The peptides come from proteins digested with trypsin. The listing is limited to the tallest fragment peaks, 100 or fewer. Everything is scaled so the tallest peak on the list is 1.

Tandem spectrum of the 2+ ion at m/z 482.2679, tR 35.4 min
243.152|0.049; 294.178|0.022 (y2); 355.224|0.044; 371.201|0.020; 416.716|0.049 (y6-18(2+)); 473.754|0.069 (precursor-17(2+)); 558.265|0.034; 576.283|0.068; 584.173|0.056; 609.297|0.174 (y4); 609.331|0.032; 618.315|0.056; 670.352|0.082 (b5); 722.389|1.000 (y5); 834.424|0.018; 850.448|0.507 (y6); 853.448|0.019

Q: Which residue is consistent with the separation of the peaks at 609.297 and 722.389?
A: The spacing of 113.092 matches leucine or isoleucine (L/I), whose residue mass is 113.084.

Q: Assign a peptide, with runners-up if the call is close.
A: IQIEWFK
Reliability: near certain